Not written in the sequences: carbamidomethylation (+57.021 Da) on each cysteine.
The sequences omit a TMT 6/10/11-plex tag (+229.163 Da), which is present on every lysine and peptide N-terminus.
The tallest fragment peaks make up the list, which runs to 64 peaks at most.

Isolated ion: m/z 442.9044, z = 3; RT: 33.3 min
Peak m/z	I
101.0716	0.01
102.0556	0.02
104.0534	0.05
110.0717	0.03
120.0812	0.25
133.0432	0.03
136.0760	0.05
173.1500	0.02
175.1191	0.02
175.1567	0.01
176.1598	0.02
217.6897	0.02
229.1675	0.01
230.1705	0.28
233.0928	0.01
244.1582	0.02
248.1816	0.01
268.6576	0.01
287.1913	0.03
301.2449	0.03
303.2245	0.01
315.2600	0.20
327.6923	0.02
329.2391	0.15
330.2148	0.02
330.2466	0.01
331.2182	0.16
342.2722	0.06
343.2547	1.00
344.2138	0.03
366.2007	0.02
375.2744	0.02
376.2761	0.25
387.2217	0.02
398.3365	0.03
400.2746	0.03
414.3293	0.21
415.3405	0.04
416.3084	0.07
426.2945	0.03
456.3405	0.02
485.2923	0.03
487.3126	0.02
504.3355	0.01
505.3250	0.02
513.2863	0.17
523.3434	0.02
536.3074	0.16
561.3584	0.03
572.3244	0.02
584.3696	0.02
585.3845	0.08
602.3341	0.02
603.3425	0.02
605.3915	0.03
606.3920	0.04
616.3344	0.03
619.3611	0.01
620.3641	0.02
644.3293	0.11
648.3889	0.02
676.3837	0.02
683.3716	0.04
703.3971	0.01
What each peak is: y1 = 376.2761, y2 = 536.3074, y2(2+) = 268.6576, y3 = 683.3716, b1 = 287.1913, b3 = 513.2863, b4 = 644.3293, a3 = 485.2923, a4 = 616.3344, immonium E = 102.0556, immonium M = 104.0534, immonium F = 120.0812, immonium C(cam) = 133.0432, cleaved tag = 230.1705
Proposed peptide: GPEMFCK (near certain, 98%)
Molecular formula: C53[13C]8H97N11[15N]2O15S2 | Calculated mass: 1325.6878 Da | Precursor error: +2.7 ppm | Intensity explained: 34% | Taxon: Rattus norvegicus

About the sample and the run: Sample species: Rattus norvegicus. The sample: material: adenohypophysis; multiplexed conditions: negative control and GnRH (gonadorelin) treated. enzyme=trypsin. Instrument used: Q Exactive HF. Fragmentation used: HCD.